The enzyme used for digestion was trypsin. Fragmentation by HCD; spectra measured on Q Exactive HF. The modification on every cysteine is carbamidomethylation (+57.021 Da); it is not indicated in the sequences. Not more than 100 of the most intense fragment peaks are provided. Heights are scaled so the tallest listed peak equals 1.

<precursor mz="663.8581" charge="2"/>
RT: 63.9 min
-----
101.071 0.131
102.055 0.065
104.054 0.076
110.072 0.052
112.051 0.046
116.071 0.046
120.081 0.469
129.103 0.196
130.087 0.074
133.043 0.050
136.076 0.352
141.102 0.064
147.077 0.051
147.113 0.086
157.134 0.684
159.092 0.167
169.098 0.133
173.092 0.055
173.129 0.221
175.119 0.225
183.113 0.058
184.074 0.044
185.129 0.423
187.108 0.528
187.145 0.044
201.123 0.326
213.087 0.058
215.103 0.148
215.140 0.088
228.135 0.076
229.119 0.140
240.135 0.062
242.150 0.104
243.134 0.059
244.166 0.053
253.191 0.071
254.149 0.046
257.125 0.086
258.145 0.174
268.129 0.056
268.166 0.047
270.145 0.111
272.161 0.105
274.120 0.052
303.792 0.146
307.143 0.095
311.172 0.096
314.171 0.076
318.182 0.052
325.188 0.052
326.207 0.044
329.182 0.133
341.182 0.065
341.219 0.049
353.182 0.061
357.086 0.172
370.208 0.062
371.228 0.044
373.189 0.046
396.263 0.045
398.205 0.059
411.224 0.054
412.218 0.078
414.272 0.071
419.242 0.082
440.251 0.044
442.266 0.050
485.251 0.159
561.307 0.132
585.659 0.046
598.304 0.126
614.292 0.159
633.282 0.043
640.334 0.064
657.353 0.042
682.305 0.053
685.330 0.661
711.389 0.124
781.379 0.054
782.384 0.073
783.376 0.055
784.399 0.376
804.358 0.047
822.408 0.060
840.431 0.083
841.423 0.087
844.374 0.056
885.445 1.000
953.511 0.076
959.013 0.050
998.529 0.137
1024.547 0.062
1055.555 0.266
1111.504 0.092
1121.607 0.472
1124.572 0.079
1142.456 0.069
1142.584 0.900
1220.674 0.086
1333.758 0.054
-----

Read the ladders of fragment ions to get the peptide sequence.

Precursor: m/z 663.8581; charge: 2+; neutral mass: 1325.702 Da.

y series (read from the C-terminus; start 19.018, water plus a proton):
y1 175.119: +156.101 = R
y3 485.251: +310.132 = a gap that fits F + Y (order open)
y4 614.292: +129.041 = E
y5 685.330: +71.038 = A
y6 784.399: +99.069 = V
y7 885.445: +101.046 = T
y8 998.529: +113.084 = L/I
y9 1055.555: +57.026 = G
y10 1142.584: +87.029 = S
The last y ion falls 184.12 short of MH+, which corresponds to a gap that fits A + L/I (order open)

The b series goes from the N-terminus, and its starting value is a proton (1.007):
b2 185.129: +184.122 = a gap that fits A + L/I (order open)
b3 272.161: +87.032 = S
b4 329.182: +57.021 = G
b5 442.266: +113.084 = L/I

Sequence with mass gaps: [gap 184.122]SGLTVAE[gap 310.132]R. Leu and Ile weigh the same, so both are written L.

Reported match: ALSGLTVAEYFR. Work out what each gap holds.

184.122: AL, 184.121 by calculation
310.132: YF, 310.132 by calculation
Calculated mass 1325.698 Da; observed 1325.702 Da.

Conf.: high
Fragment assignments: 102.055 immonium E; 120.081 immonium F; 136.076 immonium Y; 157.134 a2; 173.129 int. LS-CO; 175.119 y1; 183.113 int. LS-H2O; 185.129 b2; 187.145 int. LT-CO; 201.123 int. LS; 215.140 int. LT; 240.135 int. LSG-H2O; 244.166 a3; 254.149 b3-H2O; 258.145 int. LSG; 272.161 b3; 311.172 b4-H2O; 329.182 b4; 371.228 int. LSGL; 414.272 a5; 442.266 b5; 485.251 y3; 614.292 y4; 685.330 y5; 784.399 y6; 885.445 y7; 998.529 y8; 1055.555 y9; 1124.572 y10-H2O; 1142.584 y10